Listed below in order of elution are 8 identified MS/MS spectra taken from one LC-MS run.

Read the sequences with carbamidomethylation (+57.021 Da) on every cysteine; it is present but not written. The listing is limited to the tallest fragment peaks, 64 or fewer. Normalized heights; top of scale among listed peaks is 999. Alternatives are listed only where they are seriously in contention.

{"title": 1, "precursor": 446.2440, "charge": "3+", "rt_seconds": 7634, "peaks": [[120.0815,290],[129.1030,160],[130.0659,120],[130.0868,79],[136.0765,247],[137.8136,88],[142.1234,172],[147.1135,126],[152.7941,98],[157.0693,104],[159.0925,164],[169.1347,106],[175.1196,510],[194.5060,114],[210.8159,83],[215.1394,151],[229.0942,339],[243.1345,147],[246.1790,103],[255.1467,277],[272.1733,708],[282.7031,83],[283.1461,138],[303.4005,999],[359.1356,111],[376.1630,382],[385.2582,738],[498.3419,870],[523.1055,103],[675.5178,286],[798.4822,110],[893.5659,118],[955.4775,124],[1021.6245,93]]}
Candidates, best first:
1. NNFYADILLPR at M+1 - 99%
Identified fragments: Imm-F = 120.08, Imm-Y = 136.08, y1 = 175.12, b2 = 229.09, y2-NH3 = 255.15, y2 = 272.17, b3-NH3 = 359.14, b3 = 376.16, y3 = 385.26, y4 = 498.34

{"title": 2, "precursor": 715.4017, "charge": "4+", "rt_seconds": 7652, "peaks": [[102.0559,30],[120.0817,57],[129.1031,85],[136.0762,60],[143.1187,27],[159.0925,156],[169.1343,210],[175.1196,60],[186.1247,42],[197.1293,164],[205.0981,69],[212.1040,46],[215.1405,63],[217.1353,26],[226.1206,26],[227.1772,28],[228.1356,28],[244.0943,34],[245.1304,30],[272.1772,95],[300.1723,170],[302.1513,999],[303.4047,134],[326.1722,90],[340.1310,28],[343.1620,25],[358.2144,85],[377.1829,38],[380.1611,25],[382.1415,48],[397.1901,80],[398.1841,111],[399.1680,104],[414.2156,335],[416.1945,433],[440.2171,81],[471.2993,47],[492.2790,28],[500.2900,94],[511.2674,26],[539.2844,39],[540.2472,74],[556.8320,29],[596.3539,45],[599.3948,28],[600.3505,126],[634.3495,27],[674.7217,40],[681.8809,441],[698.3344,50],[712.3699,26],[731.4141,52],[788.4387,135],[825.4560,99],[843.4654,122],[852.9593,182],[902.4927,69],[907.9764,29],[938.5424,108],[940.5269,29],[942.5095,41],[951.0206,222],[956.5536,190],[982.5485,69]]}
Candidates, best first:
1. ELDKPFLLPVENVYSIPGRGTVVTGR at M+2 - 90%
Identified fragments: a1 = 102.06, Imm-F = 120.08, Imm-Y = 136.08, y1 = 175.12, a2 = 215.14, internal-PVE = 326.17, internal-VEN = 343.16, internal-PFL = 358.21, internal-NVY = 377.18, internal-PVEN = 440.22, internal-PFLL = 471.30, y10²⁺ = 500.29, internal-PVENV = 539.28, y11²⁺ = 556.83, y12²⁺ = 600.35, y18³⁺ = 634.35, y13²⁺ = 681.88, b6-H2O = 712.37, y14²⁺ = 731.41, y15²⁺ = 788.44, b7-H2O = 825.46, b7 = 843.47, y16²⁺ = 852.96, y17²⁺ = 902.49, b8-H2O = 938.54, y18-NH3²⁺ = 942.51, y18²⁺ = 951.02, b8 = 956.55, y10-NH3 = 982.55

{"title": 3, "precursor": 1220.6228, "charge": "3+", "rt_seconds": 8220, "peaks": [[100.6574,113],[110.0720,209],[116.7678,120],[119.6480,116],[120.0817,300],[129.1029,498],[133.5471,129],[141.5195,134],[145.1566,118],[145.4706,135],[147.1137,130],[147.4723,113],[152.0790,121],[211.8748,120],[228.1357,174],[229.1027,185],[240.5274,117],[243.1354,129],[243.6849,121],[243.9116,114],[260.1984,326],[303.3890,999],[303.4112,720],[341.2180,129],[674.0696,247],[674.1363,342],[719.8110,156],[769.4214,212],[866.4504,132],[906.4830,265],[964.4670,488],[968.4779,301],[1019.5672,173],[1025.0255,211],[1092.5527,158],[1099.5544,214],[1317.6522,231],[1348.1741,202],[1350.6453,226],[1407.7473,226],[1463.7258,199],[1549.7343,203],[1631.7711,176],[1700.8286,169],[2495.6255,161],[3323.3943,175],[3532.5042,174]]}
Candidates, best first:
1. RQELIEHLSNADETLGELFLEEKPFTEDDIK at M+1 - 90%
Identified fragments: Imm-H = 110.07, Imm-F = 120.08, y1-H2O = 129.10, y1 = 147.11, y2 = 260.20, b6 = 769.42, b15-H2O²⁺ = 866.45, b7 = 906.48, y8 = 964.47, b17²⁺ = 968.48, b8 = 1019.57, b18²⁺ = 1025.03, y9 = 1092.55, b23²⁺ = 1348.17, y11 = 1350.65, y12 = 1463.73

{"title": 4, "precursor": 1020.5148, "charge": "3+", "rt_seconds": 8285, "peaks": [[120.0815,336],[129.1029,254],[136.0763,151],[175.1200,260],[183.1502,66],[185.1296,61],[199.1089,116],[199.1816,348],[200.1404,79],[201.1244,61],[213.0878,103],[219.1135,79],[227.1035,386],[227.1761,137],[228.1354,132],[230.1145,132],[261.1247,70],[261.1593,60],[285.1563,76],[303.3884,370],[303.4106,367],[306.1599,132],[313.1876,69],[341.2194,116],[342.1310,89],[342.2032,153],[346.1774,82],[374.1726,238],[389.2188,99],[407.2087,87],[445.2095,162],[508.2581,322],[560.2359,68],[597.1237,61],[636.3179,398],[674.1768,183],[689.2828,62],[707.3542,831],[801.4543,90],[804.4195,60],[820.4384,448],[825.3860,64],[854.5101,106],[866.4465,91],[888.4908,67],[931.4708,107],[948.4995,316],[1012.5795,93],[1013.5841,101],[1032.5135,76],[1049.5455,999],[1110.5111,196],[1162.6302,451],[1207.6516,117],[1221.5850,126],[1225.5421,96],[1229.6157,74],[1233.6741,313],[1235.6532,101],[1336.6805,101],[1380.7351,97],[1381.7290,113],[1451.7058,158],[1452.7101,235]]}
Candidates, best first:
1. IIDPYKASYGVEDPEFAITQLAQTTMR at M+2 - 99%
Identified fragments: Imm-F = 120.08, Imm-Y = 136.08, y1 = 175.12, internal-AI = 185.13, internal-PE-CO = 199.11, a2 = 199.18, internal-KA = 200.14, internal-DP = 213.09, internal-FA = 219.11, internal-PE = 227.10, b2 = 227.18, internal-TQ = 230.11, internal-PY = 261.12, y2 = 306.16, internal-QLA = 313.19, internal-EDP = 342.13, b3 = 342.20, internal-PEF = 374.17, internal-PYK = 389.22, y3 = 407.21, internal-PEFA = 445.21, y4 = 508.26, y5 = 636.32, y6 = 707.35, b7 = 801.45, y7 = 820.44, b8 = 888.49, y8-NH3 = 931.47, y8 = 948.50, y9-NH3 = 1032.51, y9 = 1049.55, y10 = 1162.63, b11 = 1207.65, y11 = 1233.67, b12 = 1336.68, y12 = 1380.74, y12+i = 1381.73, b13 = 1451.71, b13+i = 1452.71

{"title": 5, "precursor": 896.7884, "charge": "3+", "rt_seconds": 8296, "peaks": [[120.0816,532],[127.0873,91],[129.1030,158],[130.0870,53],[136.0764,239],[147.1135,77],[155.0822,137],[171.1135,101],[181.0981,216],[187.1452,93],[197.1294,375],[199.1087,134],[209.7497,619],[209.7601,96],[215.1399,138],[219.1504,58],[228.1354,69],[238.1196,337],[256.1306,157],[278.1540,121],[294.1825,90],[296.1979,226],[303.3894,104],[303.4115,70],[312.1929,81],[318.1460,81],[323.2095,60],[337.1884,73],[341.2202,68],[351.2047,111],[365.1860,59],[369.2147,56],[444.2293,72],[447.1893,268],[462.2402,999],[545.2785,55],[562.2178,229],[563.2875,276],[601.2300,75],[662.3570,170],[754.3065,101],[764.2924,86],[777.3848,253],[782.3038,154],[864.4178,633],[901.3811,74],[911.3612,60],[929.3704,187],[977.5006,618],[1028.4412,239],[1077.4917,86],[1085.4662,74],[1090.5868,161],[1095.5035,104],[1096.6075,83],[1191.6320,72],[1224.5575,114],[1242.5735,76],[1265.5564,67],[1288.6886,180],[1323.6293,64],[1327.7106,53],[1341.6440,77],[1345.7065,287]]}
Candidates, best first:
1. ITVPGYEDGYFVGPTILSDVTPSMK at M+2 - 99%
Identified fragments: Imm-F = 120.08, internal-PG-CO = 127.09, y1-H2O = 129.10, y1-NH3 = 130.09, Imm-Y = 136.08, y1 = 147.11, internal-PG = 155.08, internal-PT-CO = 171.11, internal-PT-H2O = 181.10, a2 = 187.15, b2-H2O = 197.13, internal-PT = 199.11, b2 = 215.14, internal-GPT-H2O = 238.12, internal-GPT = 256.13, y2 = 278.15, internal-PTI-H2O = 294.18, b3-H2O = 296.20, internal-PTI = 312.19, internal-PGY = 318.15, y3 = 365.19, internal-GPTI = 369.21, y4-H2O = 444.23, internal-PGYE = 447.19, y4 = 462.24, y5-H2O = 545.28, internal-PGYED = 562.22, y5 = 563.29, y6 = 662.36, y7 = 777.38, y8 = 864.42, y9 = 977.50, b10-H2O = 1077.49, y10 = 1090.59, b10 = 1095.50, y11 = 1191.63, b11-H2O = 1224.56, b11 = 1242.57, y12 = 1288.69, b12-H2O = 1323.63, b12 = 1341.64, y13 = 1345.71

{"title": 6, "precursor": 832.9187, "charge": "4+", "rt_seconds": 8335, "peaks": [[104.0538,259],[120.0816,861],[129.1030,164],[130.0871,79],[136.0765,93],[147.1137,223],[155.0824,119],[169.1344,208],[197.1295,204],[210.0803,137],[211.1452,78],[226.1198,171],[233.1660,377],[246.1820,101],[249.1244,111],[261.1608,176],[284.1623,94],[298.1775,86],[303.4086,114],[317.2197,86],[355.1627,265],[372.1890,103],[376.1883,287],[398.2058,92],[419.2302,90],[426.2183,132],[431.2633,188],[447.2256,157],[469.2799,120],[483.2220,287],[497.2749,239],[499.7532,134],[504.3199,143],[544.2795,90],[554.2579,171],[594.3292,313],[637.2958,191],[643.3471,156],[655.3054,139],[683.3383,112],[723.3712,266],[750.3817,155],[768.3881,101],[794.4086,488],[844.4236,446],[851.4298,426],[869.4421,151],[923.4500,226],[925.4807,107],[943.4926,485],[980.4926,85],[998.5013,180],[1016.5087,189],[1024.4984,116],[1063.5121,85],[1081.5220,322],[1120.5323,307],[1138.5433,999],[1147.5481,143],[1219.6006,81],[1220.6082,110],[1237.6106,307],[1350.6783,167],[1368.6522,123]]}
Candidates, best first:
1. FIDAPVSGGVPGAEQATLTFMVGGTEAEYNAVK at M+2 - 95%
Identified fragments: Imm-M = 104.05, Imm-F = 120.08, y1-H2O = 129.10, y1-NH3 = 130.09, Imm-Y = 136.08, y1 = 147.11, internal-PG = 155.08, internal-PV-CO = 169.13, internal-PV = 197.13, internal-PGA = 226.12, a2 = 233.17, y2 = 246.18, internal-TF = 249.12, b2 = 261.16, internal-PVS = 284.16, y3 = 317.22, internal-PGAE = 355.16, b3 = 376.19, internal-PVSGG = 398.21, a4 = 419.23, y4 = 431.26, b4 = 447.23, internal-PGAEQ = 483.22, internal-PVSGGV = 497.27, b5 = 544.28, internal-PGAEQA = 554.26, y5 = 594.33, b6 = 643.35, y6 = 723.37, y7 = 794.41, b9 = 844.42, y8 = 923.45, b10-H2O = 925.48, b10 = 943.49, y9 = 1024.50, y10-H2O = 1063.51, y10 = 1081.52, y11-H2O = 1120.53, y11 = 1138.54, y12-H2O = 1219.60, y12-H2O+i = 1220.61, y12 = 1237.61, y13 = 1368.65

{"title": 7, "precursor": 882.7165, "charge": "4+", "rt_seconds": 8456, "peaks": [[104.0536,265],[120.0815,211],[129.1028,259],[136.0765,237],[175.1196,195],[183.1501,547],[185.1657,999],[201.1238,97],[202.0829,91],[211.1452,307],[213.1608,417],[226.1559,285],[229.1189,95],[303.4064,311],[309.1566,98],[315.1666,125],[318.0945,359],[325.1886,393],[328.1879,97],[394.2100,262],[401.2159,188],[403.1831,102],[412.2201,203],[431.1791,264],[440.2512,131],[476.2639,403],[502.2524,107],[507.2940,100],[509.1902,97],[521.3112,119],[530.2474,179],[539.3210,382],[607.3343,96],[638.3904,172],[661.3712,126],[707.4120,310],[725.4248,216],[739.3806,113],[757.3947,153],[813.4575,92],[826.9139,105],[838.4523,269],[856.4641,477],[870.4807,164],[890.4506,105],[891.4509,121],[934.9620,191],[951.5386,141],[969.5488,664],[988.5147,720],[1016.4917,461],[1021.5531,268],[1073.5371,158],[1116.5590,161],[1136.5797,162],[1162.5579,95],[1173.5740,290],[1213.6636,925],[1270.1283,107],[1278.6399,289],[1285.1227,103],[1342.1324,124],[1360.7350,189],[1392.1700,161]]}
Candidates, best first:
1. VPAGTIVSMIPINSLYSEEYFPKPTEFLPER at M+3 - 98%
Identified fragments: Imm-M = 104.05, Imm-F = 120.08, Imm-Y = 136.08, y1 = 175.12, internal-IP-CO = 183.15, internal-IV-CO = 185.17, internal-SL = 201.12, internal-NS = 202.08, internal-IP = 211.15, internal-IV = 213.16, internal-PK = 226.16, internal-INS = 315.17, b4 = 325.19, y3 = 401.22, internal-PINS = 412.22, internal-PAGTI = 440.25, internal-YSEE = 509.19, b6-H2O = 521.31, b6 = 539.32, y10²⁺ = 607.33, b7 = 638.39, y5 = 661.37, b8-H2O = 707.41, b8 = 725.42, b9-H2O = 838.45, b9 = 856.46, y22³⁺ = 890.45, y15²⁺ = 934.96, b10-H2O = 951.54, b10 = 969.55, y8 = 988.51, y16²⁺ = 1016.49, y18²⁺ = 1116.56, y19²⁺ = 1173.57, y10 = 1213.66, y21-NH3²⁺ = 1270.13, y21²⁺ = 1278.64, y11 = 1360.74

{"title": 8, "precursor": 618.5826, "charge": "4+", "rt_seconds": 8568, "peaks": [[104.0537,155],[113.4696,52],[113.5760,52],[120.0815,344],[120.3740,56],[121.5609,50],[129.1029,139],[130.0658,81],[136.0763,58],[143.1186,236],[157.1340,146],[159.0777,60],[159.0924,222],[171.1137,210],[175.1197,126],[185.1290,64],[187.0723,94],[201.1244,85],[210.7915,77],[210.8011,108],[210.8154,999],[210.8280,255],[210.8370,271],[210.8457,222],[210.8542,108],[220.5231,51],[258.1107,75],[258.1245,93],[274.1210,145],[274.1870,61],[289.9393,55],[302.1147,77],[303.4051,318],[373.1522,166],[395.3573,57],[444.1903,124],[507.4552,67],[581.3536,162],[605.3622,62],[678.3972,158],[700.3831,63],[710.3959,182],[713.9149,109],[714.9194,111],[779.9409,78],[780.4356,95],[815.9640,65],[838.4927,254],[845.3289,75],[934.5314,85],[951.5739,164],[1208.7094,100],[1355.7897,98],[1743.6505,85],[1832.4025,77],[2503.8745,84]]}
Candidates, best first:
1. VADWALGEAMAFGSLLKEGIHVR at M+1 - 90%
Identified fragments: Imm-M = 104.05, Imm-F = 120.08, a2 = 143.12, Imm-W = 159.09, b2 = 171.11, y1 = 175.12, internal-GEA = 258.11, internal-AMA = 274.12, y2 = 274.19, internal-ADW = 373.15, internal-ADWA = 444.19, y5 = 581.35, y12²⁺ = 678.40, y6 = 710.40, y13²⁺ = 713.91, y7 = 838.49, y8 = 951.57, y11 = 1208.71, y12 = 1355.79

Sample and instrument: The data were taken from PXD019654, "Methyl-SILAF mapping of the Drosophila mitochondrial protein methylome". The sample originates from Drosophila melanogaster. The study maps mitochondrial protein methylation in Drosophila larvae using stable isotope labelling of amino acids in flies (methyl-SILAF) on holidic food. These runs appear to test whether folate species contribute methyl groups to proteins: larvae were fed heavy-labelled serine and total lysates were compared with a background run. The protease used was trypsin. Note that fragmentation was by HCD.